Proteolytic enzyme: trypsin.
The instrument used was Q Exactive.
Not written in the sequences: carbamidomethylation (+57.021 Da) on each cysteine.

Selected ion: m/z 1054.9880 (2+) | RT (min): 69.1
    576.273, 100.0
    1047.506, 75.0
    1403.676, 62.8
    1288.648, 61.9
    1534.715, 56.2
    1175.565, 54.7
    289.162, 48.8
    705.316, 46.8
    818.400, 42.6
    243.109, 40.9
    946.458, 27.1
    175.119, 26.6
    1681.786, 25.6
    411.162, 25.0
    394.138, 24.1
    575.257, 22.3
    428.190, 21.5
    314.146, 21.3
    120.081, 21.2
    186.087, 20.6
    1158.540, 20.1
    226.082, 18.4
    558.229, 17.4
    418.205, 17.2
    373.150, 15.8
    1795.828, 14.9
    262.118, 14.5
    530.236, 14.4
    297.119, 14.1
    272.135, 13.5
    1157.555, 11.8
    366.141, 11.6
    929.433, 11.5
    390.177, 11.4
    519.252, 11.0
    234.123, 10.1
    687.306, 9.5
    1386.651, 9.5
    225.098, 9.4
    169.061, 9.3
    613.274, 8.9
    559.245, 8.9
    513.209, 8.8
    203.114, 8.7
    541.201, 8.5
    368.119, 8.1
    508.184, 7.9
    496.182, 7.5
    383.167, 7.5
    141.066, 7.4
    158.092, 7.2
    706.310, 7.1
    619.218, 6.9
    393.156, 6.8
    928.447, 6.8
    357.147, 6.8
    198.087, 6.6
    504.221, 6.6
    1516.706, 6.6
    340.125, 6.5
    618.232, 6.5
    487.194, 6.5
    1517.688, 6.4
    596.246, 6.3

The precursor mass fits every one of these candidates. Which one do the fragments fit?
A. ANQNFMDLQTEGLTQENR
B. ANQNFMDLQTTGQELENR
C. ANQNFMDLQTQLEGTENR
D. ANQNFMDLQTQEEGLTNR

Option C: ANQNFMDLQTQLEGTENR. How many b and y ions does each candidate match? 16 for A, 16 for B, 19 for C and 16 for D.

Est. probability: 99%
Marked peaks: 175.12 [y1], 289.16 [y2], 418.21 [y3], 519.25 [y4], 576.27 [y5], 705.32 [y6], 818.40 [y7], 946.46 [y8], 1047.51 [y9], 1175.57 [y10], 1288.65 [y11], 1403.68 [y12], 1534.72 [y13], 1681.79 [y14], 1795.83 [y15], 186.09 [b2], 314.15 [b3], 428.19 [b4], 575.26 [b5], 272.14 [y2-NH3], 559.25 [y5-NH3], 687.31 [y6-H2O], 928.45 [y8-H2O], 929.43 [y8-NH3], 1157.56 [y10-H2O], 1158.54 [y10-NH3], 1516.71 [y13-H2O], 1517.69 [y13-NH3], 169.06 [b2-NH3], 297.12 [b3-NH3], 411.16 [b4-NH3], 558.23 [b5-NH3], 1386.65 [b12-H2O], 158.09 [a2], 234.12 [int. NF-CO], 243.11 [int. NQ], 262.12 [int. NF], 390.18 [int. QNF], 393.16 [int. NFM], 504.22 [int. NQNF], 508.18 [int. NFMD], 120.08 [F immonium]